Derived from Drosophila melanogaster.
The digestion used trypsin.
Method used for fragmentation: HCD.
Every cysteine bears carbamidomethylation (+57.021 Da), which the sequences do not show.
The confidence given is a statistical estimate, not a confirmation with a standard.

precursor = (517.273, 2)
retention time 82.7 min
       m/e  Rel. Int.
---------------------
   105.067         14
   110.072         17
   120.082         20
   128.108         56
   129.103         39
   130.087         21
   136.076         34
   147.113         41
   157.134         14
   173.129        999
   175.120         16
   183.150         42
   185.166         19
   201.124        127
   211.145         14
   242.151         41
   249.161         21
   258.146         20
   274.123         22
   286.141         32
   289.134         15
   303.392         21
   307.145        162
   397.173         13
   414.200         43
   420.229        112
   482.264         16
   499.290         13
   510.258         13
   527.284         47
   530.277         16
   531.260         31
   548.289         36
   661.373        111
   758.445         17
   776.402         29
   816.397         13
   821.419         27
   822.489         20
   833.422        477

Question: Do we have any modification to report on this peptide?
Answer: None.

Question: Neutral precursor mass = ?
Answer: That works out to 1032.531 Da: (m/z − 1.00728) × 2.

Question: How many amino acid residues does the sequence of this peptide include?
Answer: It contains 9 residues.

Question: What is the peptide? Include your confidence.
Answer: SIGDLQLCK (prob. 99%)

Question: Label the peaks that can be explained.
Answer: 147.113 (y1), 307.145 (y2), 420.229 (y3), 548.289 (y4), 661.373 (y5), 776.402 (y6), 833.422 (y7), 201.124 (b2), 258.146 (b3), 129.103 (y1-18), 130.087 (y1-17), 289.134 (y2-18), 530.277 (y4-18), 531.260 (y4-17), 816.397 (y7-17), 173.129 (a2), 242.151 (int(LQ)), 274.123 (int(LC)), 286.141 (int(IGD)), 414.200 (int(GDLQ))